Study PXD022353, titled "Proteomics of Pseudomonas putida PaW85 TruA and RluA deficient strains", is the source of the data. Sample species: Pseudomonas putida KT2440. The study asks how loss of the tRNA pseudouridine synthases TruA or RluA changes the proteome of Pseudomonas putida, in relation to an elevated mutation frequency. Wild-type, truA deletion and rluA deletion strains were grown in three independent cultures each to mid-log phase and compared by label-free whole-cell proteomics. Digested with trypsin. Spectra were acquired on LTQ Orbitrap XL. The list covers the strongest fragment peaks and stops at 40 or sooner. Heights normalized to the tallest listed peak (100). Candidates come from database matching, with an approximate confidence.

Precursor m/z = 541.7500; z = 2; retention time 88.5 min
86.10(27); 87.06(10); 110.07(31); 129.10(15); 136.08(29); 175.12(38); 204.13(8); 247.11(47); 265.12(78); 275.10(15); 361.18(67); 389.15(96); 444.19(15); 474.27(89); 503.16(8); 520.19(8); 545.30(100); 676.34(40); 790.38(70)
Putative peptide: EYNMALGER
Confidence in the match: high, 99%
Elemental formula: C45H71N13O16S
Calculated monoisotopic mass: 1081.4862 Da
Error: -0.7 ppm
Matched intensity: 84%
Backbone bonds with an ion: 6 of 8
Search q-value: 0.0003
From protein: Peptidoglycan-associated lipoprotein (pal, P0A138)
Organism: Pseudomonas putida
Neutral mass: 1081.485 Da
Peak assignments: y5 = 545.30, b3-18 = 389.15, y4 = 474.27, a2 = 265.12, y7 = 790.38, y3 = 361.18, y6 = 676.34, y1 = 175.12, imm. Y = 136.08, imm. L/I = 86.10, b2-18 = 275.10, imm. N = 87.06, b4-18 = 520.19